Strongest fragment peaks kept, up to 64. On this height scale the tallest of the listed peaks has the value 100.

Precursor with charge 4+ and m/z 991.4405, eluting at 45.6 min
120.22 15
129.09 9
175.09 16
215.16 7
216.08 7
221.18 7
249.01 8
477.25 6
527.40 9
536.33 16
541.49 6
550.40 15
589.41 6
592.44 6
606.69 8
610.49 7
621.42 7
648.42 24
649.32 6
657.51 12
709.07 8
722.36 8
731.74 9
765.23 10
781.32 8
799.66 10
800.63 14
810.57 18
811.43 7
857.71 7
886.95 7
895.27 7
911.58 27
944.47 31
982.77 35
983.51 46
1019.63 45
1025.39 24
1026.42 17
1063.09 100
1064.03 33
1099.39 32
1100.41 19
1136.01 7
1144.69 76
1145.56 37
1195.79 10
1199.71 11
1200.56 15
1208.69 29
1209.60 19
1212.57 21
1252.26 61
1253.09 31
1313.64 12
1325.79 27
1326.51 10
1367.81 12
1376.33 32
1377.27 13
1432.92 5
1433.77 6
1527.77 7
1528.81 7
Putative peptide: IQGHSEENGFITFSQYSSESDTTADYTTEKYRDR
Probability correct: 90%
Next best: none
Elemental formula: C169H248N46O65; Calculated mass: 3961.7515 Da; Precursor mass error: -4.7 ppm; Backbone bonds with an ion: 13 of 33; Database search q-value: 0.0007; Source protein: Serine/threonine-protein kinase PAK 5 (Pak5, Q8C015); Protein's organism: Mus musculus; Observed mass: 3961.733 Da
Fragment annotation:
- 175.09: y1
- 810.57: y13++
- 911.58: y15++
- 1019.63: y17++
- 1063.09: y18++
- 1144.69: y19++
- 1208.69: y20++
- 1252.26: y21++
- 1325.79: y22++
- 1376.33: y23++
- 1432.92: y24++
- 781.32: b7
- 895.27: b8
- 1099.39: b10
- 550.40: b10++
- 1212.57: b11
- 606.69: b11++
- 1313.64: b12
- 657.51: b12++
- 1199.71: y20-H2O++
- 120.22: imm. F
- 1100.41: b10 M+1

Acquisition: Digestion of the proteins employed trypsin. Note that the data were acquired on Orbitrap Fusion with HCD fragmentation. Fragment m/z values are accurate only to about 0.5.